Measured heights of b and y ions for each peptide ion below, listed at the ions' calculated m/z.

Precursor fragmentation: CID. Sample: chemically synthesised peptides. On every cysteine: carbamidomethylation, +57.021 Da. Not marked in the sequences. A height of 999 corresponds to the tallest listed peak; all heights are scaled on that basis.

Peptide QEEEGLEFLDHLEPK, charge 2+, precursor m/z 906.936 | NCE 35
373.208:250 y3; 486.292:125 y4; 516.194:874 b4; 623.351:874 y5;
649.343:375 y11(2+); 686.299:125 b6; 713.864:125 y12(2+); 738.378:749 y6;
778.386:624 y13(2+); 815.342:125 b7; 833.883:250 b14(2+); 842.907:250 y14(2+);
851.462:500 y7; 998.531:999 y8; 1075.494:125 b9; 1127.573:874 y9;
1190.521:125 b10; 1240.657:125 y10; 1297.679:375 y11; 1327.580:125 b11;
1426.721:125 y12; 1440.664:250 b12; 1569.707:749 b13

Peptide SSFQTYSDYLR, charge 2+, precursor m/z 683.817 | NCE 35
288.203:70 y2; 322.140:50 b3; 450.198:150 b4; 451.266:180 y3;
523.251:110 y8(2+); 551.246:210 b5; 566.293:220 y4; 640.301:30 y10(2+);
653.325:829 y5; 714.309:160 b6; 801.341:50 b7; 816.389:839 y6;
916.368:60 b8; 917.436:999 y7; 1045.495:320 y8; 1079.432:50 b9;
1192.516:120 b10

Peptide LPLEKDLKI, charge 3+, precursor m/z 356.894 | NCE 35
211.144:20 b2; 260.197:10 y2; 291.186:20 b5(2+); 348.700:10 b6(2+);
373.281:50 y3; 429.768:120 y7(2+); 469.289:30 b8(2+); 478.295:999 y8(2+);
488.308:10 y4

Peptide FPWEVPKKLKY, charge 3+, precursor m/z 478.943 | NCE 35
182.081:29 y1; 245.128:59 b2; 388.755:44 y6(2+); 431.208:44 b3;
438.289:118 y7(2+); 502.811:44 y8(2+); 551.355:29 y4; 560.250:44 b4;
563.326:29 b9(2+); 595.850:940 y9(2+); 627.374:132 b10(2+); 644.377:999 y10(2+);
659.319:29 b5; 776.503:59 y6; 875.571:15 y7

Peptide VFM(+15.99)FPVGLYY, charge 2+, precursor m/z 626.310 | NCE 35
182.081:90 y1; 247.144:10 b2; 345.145:699 y2; 394.180:150 b3;
458.229:50 y3; 515.250:220 y4; 541.248:330 b4; 614.318:30 y5;
638.301:30 b5; 711.371:460 y6; 737.369:280 b6; 794.391:70 b7;
858.440:150 y7; 907.475:999 b8; 1070.538:480 b9

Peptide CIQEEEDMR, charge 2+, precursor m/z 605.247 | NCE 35
175.119:53 y1; 274.122:266 b2; 275.618:40 y4(2+); 306.159:360 y2;
402.181:226 b3; 404.661:27 y6(2+); 421.186:107 y3; 468.690:80 y7(2+);
525.232:27 y8(2+); 531.223:173 b4; 550.229:200 y4; 660.266:120 b5;
679.272:240 y5; 789.308:67 b6; 808.314:559 y6; 904.335:240 b7;
936.373:999 y7; 1035.376:67 b8

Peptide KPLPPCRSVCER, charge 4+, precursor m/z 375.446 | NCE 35
175.119:30 y1; 218.650:50 b4(2+); 226.155:180 b2; 232.600:30 y3(2+);
267.176:30 b5(2+); 304.162:60 y2; 312.841:30 b8(3+); 322.813:30 y7(3+);
325.650:20 y5(2+); 339.239:370 b3; 345.864:20 b9(3+); 347.191:40 b6(2+);
355.164:90 y8(3+); 387.515:320 y9(3+); 399.207:30 b10(3+); 403.701:120 y6(2+);
425.242:360 b7(2+); 436.292:150 b4; 442.222:20 b11(3+); 457.560:70 y11(3+);
464.192:100 y3; 468.758:100 b8(2+); 483.716:460 y7(2+); 518.292:70 b9(2+);
532.242:999 y8(2+); 533.345:250 b5; 580.769:20 y9(2+)

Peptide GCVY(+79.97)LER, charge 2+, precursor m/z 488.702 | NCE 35
175.119:70 y1; 218.059:390 b2; 304.162:100 y2; 317.128:200 b3;
380.175:130 y5(2+); 417.246:120 y3; 460.191:280 y6(2+); 560.157:90 b4;
660.275:999 y4; 673.242:70 b5; 759.344:929 y5; 802.284:80 b6

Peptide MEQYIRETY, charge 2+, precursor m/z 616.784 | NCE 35
182.081:70 y1; 261.090:230 b2; 283.129:90 y2; 284.640:10 y4(2+);
389.149:260 b3; 411.202:30 b6(2+); 412.171:40 y3; 475.724:70 b7(2+);
486.743:190 y7(2+); 526.247:999 b8(2+); 551.264:40 y8(2+); 552.212:230 b4;
568.273:689 y4; 665.296:260 b5; 681.357:390 y5; 821.397:190 b6;
844.420:529 y6; 950.440:200 b7; 972.479:460 y7; 1051.488:280 b8;
1101.521:50 y8

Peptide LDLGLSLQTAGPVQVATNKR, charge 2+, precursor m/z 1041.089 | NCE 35
342.202:10 b3; 399.224:30 b4; 417.257:30 y3; 512.308:40 b5;
518.305:50 y4; 535.309:20 y10(2+); 570.828:40 y11(2+); 589.342:150 y5;
599.340:50 b6; 621.352:30 y12(2+); 685.381:30 y13(2+); 688.410:90 y6;
712.424:40 b7; 741.923:40 y14(2+); 785.439:100 y15(2+); 816.469:120 y7;
840.483:60 b8; 841.981:60 y16(2+); 870.492:100 y17(2+); 915.537:30 y8;
927.034:999 y18(2+); 941.530:50 b9; 984.547:100 y19(2+); 1012.590:609 y9;
1069.611:639 y10; 1140.648:300 y11; 1241.696:380 y12; 1265.710:20 b13;
1369.755:280 y13; 1393.769:10 b14; 1482.839:90 y14; 1492.837:50 b15;
1563.874:20 b16; 1569.871:100 y15; 1664.922:10 b17; 1739.976:10 y17;
1907.060:20 b19